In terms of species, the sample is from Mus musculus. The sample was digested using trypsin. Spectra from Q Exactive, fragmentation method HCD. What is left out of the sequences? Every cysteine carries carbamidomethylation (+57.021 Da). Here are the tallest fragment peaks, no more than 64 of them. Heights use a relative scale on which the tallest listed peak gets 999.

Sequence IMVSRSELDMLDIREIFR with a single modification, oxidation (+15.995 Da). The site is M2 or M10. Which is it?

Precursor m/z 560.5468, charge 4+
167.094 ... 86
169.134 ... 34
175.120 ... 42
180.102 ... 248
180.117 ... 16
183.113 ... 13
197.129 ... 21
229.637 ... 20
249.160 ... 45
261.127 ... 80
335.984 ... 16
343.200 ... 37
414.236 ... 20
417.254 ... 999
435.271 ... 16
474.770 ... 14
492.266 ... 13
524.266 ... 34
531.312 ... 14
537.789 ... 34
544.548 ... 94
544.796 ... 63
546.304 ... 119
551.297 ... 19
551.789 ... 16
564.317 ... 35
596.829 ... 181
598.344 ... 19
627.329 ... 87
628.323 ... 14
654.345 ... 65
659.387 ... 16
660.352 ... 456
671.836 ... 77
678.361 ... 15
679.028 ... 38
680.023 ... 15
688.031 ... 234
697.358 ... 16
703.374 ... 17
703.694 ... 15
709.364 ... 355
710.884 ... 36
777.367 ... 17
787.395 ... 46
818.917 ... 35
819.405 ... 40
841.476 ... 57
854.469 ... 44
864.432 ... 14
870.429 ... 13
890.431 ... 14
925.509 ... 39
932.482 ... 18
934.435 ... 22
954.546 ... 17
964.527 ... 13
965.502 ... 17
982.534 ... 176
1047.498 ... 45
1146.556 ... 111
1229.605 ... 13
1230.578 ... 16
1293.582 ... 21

Judged by y9(2+) at 596.829, y15(3+) at 627.329 and y16(3+) at 660.352, the fit is to M2 and not to M10. The residue carrying it is M2: IM[+15.9949]VSRSELDMLDIREIFR.

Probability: 99%
Annotated peaks:
417.25,y6(2+)
660.35,y16(3+)
709.36,y17(3+)
596.83,y9(2+)
546.30,y4-H2O
544.55,precursor-CH4SO(4+)
627.33,y15(3+)
261.13,b2
654.35,y10(2+)
544.80,precursor-CH4SO(4+) isotope
175.12,y1
819.41,b7
710.88,y11(2+)
818.92,y13(2+)
564.32,y4
524.27,b9(2+)
197.13,b2-CH4SO
932.48,b8
435.27,y3
474.77,y7(2+)
531.31,y8(2+)